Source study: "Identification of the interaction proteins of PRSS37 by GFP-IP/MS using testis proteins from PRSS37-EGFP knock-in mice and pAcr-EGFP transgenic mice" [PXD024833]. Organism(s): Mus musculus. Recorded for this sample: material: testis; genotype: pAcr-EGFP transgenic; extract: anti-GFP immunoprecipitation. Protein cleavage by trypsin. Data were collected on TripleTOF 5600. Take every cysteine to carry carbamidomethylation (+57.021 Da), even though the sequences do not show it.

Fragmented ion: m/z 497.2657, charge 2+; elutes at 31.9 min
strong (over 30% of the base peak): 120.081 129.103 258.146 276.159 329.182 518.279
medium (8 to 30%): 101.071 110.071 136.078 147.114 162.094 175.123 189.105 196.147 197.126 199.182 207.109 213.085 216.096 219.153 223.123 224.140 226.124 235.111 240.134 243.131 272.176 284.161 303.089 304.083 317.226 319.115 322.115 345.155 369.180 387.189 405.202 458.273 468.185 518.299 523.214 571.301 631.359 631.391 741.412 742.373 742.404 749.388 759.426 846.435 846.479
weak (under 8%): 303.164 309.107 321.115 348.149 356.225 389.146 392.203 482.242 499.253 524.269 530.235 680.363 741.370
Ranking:
#1 FSQLLEEK | 99%
Chemical formula: C45H72N10O15; Calculated mass: 992.5179 Da; Precursor error: -1.0 ppm; Share of listed intensity explained: 49%
Fragment annotation:
147.114  y1
276.159  y2
405.202  y3
518.279  y4
631.359  y5
759.426  y6
846.479  y7
235.111  b2
129.103  y1-H2O
258.146  y2-H2O
387.189  y3-H2O
741.412  y6-H2O
742.404  y6-NH3
345.155  b3-H2O
207.109  a2
329.182  internal-SQL
101.071  imm. Q
120.081  imm. F